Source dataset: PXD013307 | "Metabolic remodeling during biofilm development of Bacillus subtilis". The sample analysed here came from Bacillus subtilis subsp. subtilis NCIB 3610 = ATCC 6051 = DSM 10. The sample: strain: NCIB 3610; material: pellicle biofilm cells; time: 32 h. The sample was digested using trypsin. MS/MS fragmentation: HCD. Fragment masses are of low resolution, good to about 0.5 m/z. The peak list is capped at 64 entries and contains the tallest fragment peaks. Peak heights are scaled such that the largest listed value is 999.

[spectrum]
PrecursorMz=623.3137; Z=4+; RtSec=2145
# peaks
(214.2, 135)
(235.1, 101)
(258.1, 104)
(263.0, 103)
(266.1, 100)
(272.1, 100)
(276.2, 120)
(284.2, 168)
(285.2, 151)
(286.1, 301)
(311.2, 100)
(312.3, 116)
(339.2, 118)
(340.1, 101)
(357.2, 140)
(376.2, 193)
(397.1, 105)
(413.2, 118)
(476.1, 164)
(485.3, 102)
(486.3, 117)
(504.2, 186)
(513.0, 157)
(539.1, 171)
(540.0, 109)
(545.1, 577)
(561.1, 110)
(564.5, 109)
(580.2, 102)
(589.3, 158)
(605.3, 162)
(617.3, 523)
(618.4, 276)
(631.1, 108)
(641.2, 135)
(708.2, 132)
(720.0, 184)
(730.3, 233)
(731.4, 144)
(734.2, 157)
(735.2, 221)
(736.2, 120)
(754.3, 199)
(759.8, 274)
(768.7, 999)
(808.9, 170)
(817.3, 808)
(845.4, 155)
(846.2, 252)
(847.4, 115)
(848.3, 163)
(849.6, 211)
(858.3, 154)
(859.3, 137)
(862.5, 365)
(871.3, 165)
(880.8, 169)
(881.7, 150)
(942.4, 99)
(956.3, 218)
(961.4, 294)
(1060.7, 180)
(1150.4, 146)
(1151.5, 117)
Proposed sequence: KIDFILAGPPC(+57.02)QGHSDLNNHTR
ID confidence: almost certain, 99%
Precursor mass error: +0.9 ppm; Bonds covered: 13 of 21; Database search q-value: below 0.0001; Species: Bacillus subtilis; Stretches of unproven order: K1-D3, C11-Q12, G13-H14, S15-D16, H20-R22
Peak identities: 768.7 y13 2+; 817.3 y14 2+; 545.1 y14 3+; 617.3 b5; 618.4 b5 iso1; 730.3 b6; 956.3 y8; 754.3 y6; 504.2 b4; 720.0 y12 2+; 880.8 y16 2+; 589.3 a5; 845.4 y15 2+; 1150.4 y10; 731.4 b6 iso1; 357.2 b3; 641.2 y5; 214.2 a2; 413.2 y3; 1151.5 y10 iso1